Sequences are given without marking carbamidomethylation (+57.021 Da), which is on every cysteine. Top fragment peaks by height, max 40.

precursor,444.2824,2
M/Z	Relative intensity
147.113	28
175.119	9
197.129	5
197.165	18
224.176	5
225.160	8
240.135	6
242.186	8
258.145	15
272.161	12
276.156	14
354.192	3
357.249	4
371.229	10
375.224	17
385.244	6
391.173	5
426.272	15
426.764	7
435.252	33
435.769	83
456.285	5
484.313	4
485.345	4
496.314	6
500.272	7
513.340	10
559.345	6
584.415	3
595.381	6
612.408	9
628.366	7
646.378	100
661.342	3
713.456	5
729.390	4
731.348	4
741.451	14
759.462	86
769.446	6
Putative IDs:
  KLSAIVEK (99%)
Formula: C40H74N10O12 | Matched intensity: 77% | Bonds covered: 6 of 7 | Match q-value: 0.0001 | Protein match: Ribonucleoside-diphosphate reductase small subunit (TGME49_207060, A0A125YW11) | Position in protein: 46-53 | Organism: Toxoplasma gondii | Measured neutral mass: 886.550 Da | Order taken from the database: A4-I5
Identified fragments: y6 (646.378); y7 (759.462); p-NH3++ (435.769); y1 (147.113); y3 (375.224); y2-H2O (258.145); b7 (741.451); y2 (276.156); int LSA (272.161); b7++ (371.229); b5 (513.340); b6 (612.408); b2-NH3 (225.160); b2 (242.186); y6-H2O (628.366); b6-NH3 (595.381); int LSAI (385.244); y5 (559.345); b5-NH3 (496.314); b2-H2O (224.176); a7 (713.456); a5 (485.345); a6 (584.415)

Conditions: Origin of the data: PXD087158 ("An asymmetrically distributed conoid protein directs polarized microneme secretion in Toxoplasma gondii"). Organism of origin: Toxoplasma gondii ME49. Sample details: extract: streptavidin enrichment of biotinylated proteins, in-gel tryptic digest. Digestion protease: trypsin.